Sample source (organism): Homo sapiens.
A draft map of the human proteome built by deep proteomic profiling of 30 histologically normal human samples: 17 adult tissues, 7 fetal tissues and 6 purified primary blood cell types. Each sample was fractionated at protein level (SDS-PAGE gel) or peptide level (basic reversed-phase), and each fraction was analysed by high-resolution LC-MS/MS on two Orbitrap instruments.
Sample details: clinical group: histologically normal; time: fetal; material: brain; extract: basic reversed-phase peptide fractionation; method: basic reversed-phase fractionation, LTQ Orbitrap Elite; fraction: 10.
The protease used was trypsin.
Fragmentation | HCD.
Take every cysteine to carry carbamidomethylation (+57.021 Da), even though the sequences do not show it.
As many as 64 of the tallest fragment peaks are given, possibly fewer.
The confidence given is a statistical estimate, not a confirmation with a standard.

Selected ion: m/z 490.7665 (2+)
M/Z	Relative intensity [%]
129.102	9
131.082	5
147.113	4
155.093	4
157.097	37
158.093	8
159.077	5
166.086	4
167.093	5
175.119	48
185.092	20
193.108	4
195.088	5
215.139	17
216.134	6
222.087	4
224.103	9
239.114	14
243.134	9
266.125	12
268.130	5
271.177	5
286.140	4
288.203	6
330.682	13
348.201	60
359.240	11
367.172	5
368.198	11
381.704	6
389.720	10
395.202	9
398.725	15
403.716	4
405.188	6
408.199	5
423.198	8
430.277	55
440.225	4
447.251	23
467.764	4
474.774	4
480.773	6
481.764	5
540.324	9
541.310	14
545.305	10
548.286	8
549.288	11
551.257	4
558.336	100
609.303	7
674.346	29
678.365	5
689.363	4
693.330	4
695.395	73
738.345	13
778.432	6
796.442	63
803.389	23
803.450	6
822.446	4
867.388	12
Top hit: SPTHQAALR
Assignment confidence: secure
Calculated mass: 979.5199 Da
Error: -1.5 ppm
Bonds covered: 8 of 8
Protein match: Seizure protein 6 homolog (SEZ6, Q53EL9)
Location: 325-333
Measured neutral mass: 979.518 Da
Order not fixed by the main ion series: none
Peaks accounted for: 157.097 a2 | 158.093 y1-NH3 | 175.119 y1 | 185.092 b2 | 239.114 internal-TH | 266.125 internal-HQ | 268.130 b3-H2O | 271.177 y2-NH3 | 286.140 b3 | 288.203 y2 | 348.201 y6++ | 359.240 y3 | 367.172 internal-THQ | 389.720 y7-H2O++ | 395.202 b8-NH3++ | 398.725 y7++ | 405.188 b4-H2O | 408.199 internal-HQAA | 423.198 b4 | 430.277 y4 | 447.251 y8++ | 481.764 p-H2O++ | 541.310 y5-NH3 | 551.257 b5 | 558.336 y5 | 678.365 y6-NH3 | 693.330 b7 | 695.395 y6 | 778.432 y7-H2O | 796.442 y7